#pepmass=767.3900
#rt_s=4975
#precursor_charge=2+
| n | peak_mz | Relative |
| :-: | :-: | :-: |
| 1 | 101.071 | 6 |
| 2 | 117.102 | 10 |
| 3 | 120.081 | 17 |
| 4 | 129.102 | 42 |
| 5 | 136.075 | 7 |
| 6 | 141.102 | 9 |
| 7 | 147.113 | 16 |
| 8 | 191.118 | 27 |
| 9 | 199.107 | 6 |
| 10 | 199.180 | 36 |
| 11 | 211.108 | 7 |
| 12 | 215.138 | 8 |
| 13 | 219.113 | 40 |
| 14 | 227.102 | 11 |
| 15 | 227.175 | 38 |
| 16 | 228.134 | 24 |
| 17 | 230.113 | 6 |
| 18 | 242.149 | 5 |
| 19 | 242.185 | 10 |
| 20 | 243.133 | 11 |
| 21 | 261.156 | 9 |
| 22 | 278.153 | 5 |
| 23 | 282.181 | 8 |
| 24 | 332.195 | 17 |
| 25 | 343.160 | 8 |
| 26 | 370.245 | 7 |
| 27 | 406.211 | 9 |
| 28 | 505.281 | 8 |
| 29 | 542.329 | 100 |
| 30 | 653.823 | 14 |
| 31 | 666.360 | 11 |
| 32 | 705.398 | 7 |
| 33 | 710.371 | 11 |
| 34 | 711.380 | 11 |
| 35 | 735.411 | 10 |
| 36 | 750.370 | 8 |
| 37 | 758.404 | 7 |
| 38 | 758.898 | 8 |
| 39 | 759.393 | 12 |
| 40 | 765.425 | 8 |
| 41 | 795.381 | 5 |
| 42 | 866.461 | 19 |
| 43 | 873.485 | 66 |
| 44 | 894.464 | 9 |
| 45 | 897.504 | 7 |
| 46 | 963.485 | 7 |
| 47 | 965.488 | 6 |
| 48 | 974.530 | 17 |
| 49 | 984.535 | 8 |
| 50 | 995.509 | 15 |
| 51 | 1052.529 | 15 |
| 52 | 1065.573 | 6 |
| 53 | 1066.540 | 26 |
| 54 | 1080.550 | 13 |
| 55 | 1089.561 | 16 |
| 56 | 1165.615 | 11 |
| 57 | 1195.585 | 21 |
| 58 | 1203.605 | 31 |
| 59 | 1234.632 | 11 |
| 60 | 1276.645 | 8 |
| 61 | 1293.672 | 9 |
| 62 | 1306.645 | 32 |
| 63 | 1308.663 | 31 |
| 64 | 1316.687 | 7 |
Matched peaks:
mz,ion
101.071,immonium Q
120.081,immonium F
211.108,b2-NH3
228.134,b2
653.823,y11++
666.360,y6
765.425,y7
894.464,y8
1080.550,y9
1306.645,y11
Candidates:
1. VQPEWEVFATTAR | 0.90
Molecular formula: C70H104N18O21
Theoretical neutral mass: 1532.7623 Da
Bond coverage: 5 of 12
Neutral mass: 1532.765 Da
Order not fixed by the main ion series: V1-Q2, P3-E4, F8-R13
Probably co-isolated: AFINDTPASLVQMK, 2+, precursor 767.90. Ions: y1 147.113, b2 219.113, y2 278.153, b3 332.195, y3 406.211, y4 505.281, y6 705.398, y8 873.485, y9 974.530, y10 1089.561, y11 1203.605, y12 1316.687

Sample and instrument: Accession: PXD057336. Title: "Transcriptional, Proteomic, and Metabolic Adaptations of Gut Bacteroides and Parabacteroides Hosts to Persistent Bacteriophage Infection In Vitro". Peptides were generated by digestion with trypsin. The instrument in this experiment was Orbitrap Exploris 480; ions were fragmented by HCD.